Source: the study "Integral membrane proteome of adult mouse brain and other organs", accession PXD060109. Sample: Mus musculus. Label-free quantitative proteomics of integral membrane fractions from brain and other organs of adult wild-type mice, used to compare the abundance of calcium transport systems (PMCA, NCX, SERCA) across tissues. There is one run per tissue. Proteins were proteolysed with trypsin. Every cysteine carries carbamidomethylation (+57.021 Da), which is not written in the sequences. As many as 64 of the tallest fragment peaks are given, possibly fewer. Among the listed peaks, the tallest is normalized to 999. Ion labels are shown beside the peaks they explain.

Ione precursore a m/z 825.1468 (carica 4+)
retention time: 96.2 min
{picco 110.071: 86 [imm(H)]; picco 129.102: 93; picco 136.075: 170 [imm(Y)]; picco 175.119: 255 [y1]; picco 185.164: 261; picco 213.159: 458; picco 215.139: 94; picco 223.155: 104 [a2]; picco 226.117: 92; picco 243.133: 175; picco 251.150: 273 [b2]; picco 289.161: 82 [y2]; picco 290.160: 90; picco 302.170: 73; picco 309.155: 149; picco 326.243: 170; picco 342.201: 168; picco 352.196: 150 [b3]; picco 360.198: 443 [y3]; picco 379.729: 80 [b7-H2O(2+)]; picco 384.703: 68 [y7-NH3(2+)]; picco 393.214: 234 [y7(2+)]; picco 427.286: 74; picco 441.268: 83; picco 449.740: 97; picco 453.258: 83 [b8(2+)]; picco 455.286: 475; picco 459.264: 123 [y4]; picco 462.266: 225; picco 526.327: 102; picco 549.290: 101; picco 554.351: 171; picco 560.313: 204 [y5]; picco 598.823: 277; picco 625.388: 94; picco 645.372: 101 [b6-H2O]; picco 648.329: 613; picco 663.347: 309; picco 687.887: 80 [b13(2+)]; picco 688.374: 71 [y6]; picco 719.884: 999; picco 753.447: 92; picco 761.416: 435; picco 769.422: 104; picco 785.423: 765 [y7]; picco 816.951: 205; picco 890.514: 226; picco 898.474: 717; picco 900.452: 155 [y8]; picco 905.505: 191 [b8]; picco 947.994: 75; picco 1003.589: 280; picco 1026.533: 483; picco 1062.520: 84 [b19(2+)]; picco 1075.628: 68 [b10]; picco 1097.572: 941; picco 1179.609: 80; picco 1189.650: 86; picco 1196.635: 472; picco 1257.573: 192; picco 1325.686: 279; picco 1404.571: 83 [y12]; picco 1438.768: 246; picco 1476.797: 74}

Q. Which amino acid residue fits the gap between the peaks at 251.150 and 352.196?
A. Observed 101.046, residue mass 101.048, matched to threonine (T).

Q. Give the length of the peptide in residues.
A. Length: 29 residues.

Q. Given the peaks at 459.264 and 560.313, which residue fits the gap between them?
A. The step is 101.049; threonine (T) has residue mass 101.048 and matches it.

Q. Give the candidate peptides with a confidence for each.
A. HLTPITLELGGKNPCYVDDNCDPQTVANR
Confidence: very high, 99%
Could also be: none

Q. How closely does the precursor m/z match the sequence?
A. The theoretical m/z is 825.1461, which gives an error of +0.8 ppm.

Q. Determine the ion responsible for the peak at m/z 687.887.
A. mz=687.887; ion=b13(2+); description=the first 13 residues (HLTPITLELGGKN), charge 2+

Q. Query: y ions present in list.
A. y1, y2, y3, y4, y5, y6, y7, y8 and y12.